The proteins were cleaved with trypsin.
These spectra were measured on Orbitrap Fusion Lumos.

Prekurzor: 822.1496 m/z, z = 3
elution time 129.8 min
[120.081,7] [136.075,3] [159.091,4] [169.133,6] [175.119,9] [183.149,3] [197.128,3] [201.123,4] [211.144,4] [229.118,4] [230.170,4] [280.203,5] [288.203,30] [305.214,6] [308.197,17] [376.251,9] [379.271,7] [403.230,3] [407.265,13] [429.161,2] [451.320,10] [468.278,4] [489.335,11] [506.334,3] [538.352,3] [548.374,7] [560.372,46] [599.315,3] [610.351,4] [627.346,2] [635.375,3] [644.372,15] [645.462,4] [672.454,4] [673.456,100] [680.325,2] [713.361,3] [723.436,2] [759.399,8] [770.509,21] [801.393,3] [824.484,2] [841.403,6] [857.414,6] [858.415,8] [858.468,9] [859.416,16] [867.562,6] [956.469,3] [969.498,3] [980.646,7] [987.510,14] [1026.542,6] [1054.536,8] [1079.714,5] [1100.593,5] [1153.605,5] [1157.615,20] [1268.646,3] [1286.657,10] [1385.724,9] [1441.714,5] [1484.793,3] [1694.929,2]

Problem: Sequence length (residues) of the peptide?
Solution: Residue count: 20.

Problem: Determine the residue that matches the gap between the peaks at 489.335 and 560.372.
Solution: A difference of 71.037 is observed; it matches alanine (A), residue mass 71.037.

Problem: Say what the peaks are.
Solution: b4 673.456, b3 560.372, y2 288.203, b5 770.509, y10 1157.615, int. LPP 308.197, y5 644.372, y8 987.510, int. PPLV 407.265, b2 489.335, y11 1286.657, b1 376.251, y1 175.119, y12 1385.724, y7 858.468, y6 759.399, b7 980.646, b6 867.562, tag ion 305.214, b8 1079.714, y9 1100.593, a4 645.462, int. VE 229.118, int. LP 211.144, int. VE-CO 201.123, y11-H2O 1268.646, y13 1484.793, int. LP-CO 183.149, y8-H2O 969.498, int. PPLVV 506.334, int. PPLVVE 635.375, y3 403.230, y5-NH3 627.346, y15 1694.929

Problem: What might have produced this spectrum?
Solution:
* (tmtpro)-ALALPPLVVEGIEVDQLDLR: almost certain, 99%

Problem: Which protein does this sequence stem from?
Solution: General transcription factor IIIC, polypeptide 3 (Gtf3c3, Q3TMP1), residues 833 to 852.

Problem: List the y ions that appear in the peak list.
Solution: y1, y2, y3, y5, y6, y7, y8, y9, y10, y11, y12, y13 and y15.

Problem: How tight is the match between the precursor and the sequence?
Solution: From the calculated m/z, 822.1497, an error of -0.1 ppm follows.